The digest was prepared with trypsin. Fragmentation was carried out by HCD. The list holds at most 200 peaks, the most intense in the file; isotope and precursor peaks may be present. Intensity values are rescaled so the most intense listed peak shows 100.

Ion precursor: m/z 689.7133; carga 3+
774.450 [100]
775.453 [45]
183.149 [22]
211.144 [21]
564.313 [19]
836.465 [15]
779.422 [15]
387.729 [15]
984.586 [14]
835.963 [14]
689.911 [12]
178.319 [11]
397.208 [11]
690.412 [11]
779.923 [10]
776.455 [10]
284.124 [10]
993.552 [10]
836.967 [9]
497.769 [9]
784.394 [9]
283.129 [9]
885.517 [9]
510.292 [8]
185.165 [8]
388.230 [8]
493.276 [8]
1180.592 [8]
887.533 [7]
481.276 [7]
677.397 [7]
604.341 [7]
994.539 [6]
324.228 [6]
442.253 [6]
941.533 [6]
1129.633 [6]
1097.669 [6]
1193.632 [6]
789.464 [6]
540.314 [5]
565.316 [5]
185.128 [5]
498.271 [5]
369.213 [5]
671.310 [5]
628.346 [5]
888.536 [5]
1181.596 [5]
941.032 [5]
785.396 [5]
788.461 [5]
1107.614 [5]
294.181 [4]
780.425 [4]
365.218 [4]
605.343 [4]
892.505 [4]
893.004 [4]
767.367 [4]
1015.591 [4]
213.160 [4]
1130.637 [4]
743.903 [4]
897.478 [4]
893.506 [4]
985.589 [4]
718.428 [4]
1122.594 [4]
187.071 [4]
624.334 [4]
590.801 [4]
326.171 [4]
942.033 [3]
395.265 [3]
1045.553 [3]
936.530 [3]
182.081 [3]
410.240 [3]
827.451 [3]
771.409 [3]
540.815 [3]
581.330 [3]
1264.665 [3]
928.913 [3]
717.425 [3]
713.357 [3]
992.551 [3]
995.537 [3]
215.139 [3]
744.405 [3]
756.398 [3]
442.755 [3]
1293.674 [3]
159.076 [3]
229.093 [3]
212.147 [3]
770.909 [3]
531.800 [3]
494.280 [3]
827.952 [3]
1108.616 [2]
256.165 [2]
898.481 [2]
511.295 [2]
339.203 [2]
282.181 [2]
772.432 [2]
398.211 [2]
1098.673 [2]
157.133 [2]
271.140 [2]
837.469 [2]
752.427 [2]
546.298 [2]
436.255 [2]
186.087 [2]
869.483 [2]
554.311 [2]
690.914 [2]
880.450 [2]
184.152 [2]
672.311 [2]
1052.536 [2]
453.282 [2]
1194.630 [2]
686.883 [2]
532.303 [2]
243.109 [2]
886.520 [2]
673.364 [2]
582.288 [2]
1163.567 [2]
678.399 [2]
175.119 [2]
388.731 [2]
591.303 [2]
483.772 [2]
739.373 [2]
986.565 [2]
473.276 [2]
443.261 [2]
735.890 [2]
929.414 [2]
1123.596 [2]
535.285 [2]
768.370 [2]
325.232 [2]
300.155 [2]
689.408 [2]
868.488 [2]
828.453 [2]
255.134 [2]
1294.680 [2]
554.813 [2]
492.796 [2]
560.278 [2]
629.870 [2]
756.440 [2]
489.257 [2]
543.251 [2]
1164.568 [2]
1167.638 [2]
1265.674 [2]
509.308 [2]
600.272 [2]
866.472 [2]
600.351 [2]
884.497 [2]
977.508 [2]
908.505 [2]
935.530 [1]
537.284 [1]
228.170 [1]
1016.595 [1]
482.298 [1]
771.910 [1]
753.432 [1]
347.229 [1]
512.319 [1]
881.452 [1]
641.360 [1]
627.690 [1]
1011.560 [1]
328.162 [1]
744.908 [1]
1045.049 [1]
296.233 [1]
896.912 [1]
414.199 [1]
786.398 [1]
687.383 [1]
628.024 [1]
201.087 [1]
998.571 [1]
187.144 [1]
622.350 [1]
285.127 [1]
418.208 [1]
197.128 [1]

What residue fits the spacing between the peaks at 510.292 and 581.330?
The gap equals 71.038 and corresponds to alanine (A), which has a residue mass of 71.037.

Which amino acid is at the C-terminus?
K, that is, lysine.

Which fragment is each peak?
y(2) at 294.181 | y(3) at 365.218 | y(4) at 436.255 | y(5) at 493.276 | y(6) at 564.313 | y(7) at 677.397 | y(7)^2+ at 339.203 | y(8) at 774.450 | y(8)^2+ at 387.729 | y(9) at 887.533 | y(10) at 1015.591 | y(11) at 1129.633 | y(13)^2+ at 686.883 | y(14)^2+ at 743.903 | y(15)^2+ at 779.422 | y(16)^2+ at 835.963 | y(17)^2+ at 892.505 | y(18)^2+ at 941.032 | y(18)^3+ at 627.690 | b(2) at 187.071 | b(3) at 284.124 | b(4) at 397.208 | b(5) at 510.292 | b(6) at 581.330 | b(10) at 1052.536 | b(11) at 1180.592 | b(11)^2+ at 590.801 | b(12) at 1293.674 | y(10)-NH3 at 998.571 | y(15)-NH3^2+ at 770.909 | y(16)-NH3^2+ at 827.451 | b(11)-NH3 at 1163.567 | b(11)-NH3^2+ at 582.288 | a(2) at 159.076 | a(4) at 369.213 | a(5) at 482.298 | internal IA-CO at 157.133 | internal PL-CO at 183.149 | internal IA at 185.128 | internal AN at 186.087 | internal PL at 211.144 | internal NQ at 243.109 | internal AGAA at 271.140 | internal PIA at 282.181 | internal PLI at 324.228 | internal DPL at 326.171 | internal PLIA at 395.265 | internal PIAGA at 410.240 | internal IAND at 414.199 | internal PIAGAA at 481.276 | internal PLIAN at 509.308 | internal PLIAND at 624.334 | internal PL-CO isotope at 184.152 | internal PL isotope at 212.147 | b(3) isotope at 285.127 | internal PLI isotope at 325.232 | y(8)^2+ isotope at 388.230 | y(8)^2+ 2nd isotope at 388.731 | b(4) isotope at 398.211 | y(5) isotope at 494.280 | b(5) isotope at 511.295 | y(6) isotope at 565.316 | b(11)^2+ isotope at 591.303 | y(18)^3+ isotope at 628.024 | y(7) isotope at 678.399 | y(13)^2+ isotope at 687.383 | y(14)^2+ isotope at 744.405 | y(14)^2+ 2nd isotope at 744.908 | y(15)-NH3^2+ isotope at 771.409 | y(15)-NH3^2+ 2nd isotope at 771.910 | y(8) isotope at 775.453 | y(8) 2nd isotope at 776.455 | y(15)^2+ isotope at 779.923 | y(15)^2+ 2nd isotope at 780.425 | y(16)-NH3^2+ isotope at 827.952 | y(16)-NH3^2+ 2nd isotope at 828.453 | y(16)^2+ isotope at 836.465 | y(16)^2+ 2nd isotope at 836.967 | y(16)^2+ 3rd isotope at 837.469 | y(9) isotope at 888.536 | y(17)^2+ isotope at 893.004 | y(17)^2+ 2nd isotope at 893.506 | y(18)^2+ isotope at 941.533 | y(18)^2+ 2nd isotope at 942.033 | y(10) isotope at 1016.595 | y(11) isotope at 1130.637 | b(11)-NH3 isotope at 1164.568 | b(11) isotope at 1181.596 | b(12) isotope at 1294.680

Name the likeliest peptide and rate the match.
ADPLIANDKNQLPIAGAAFK
How sure: confident